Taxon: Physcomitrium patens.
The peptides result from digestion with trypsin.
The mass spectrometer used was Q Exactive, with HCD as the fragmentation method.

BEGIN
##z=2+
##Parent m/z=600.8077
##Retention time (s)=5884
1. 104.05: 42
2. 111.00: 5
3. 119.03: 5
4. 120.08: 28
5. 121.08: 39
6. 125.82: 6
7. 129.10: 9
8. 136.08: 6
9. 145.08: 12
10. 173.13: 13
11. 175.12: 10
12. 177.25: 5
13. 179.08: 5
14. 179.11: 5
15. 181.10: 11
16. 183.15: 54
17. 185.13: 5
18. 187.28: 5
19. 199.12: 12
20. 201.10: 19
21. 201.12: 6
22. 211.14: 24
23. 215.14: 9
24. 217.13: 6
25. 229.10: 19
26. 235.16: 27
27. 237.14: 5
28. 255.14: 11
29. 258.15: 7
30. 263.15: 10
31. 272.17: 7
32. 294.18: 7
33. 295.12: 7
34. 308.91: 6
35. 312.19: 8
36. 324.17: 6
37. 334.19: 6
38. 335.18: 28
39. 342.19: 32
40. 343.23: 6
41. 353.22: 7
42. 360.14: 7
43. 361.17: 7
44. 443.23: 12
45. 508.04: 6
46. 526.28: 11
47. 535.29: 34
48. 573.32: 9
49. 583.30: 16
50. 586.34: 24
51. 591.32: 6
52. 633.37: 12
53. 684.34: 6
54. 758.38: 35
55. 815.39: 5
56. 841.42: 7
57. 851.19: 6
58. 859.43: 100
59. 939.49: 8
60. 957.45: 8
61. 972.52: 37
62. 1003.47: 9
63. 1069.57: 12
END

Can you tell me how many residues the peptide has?
11 residues long.

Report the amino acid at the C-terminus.
R (arginine).

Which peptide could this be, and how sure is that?
MPITGDLSNPR
Match probability: 99%

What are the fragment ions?
175.12: y1 +R; 272.17: y2 +P; 586.34: y5 +LSN; 758.38: y7 +GD; 859.43: y8 +T; 972.52: y9 +I; 1069.57: y10 +P; 535.29: y10²⁺; 229.10: b2 +MP; 342.19: b3 +I; 443.23: b4 +T; 815.39: b8; 255.14: y2-NH3; 684.34: y6-NH3; 841.42: y8-H2O; 526.28: y10-H2O²⁺; 324.17: b3-H2O; 201.10: a2; 173.13: internal LS-CO; 183.15: internal PI-CO; 201.12: internal LS; 211.14: internal PI; 215.14: internal IT; 294.18: internal PIT-H2O; 312.19: internal PIT; 104.05: M immonium

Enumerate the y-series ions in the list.
y1, y2, y5, y7, y8, y9 and y10.

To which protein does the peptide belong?
RmlD-like substrate binding domain-containing protein (LOC112283743, A9TSL2), residues 168 to 178.

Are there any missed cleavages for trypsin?
Missed cleavages: none.

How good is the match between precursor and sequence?
Referenced to the computed m/z of 600.8057, the error is +3.3 ppm.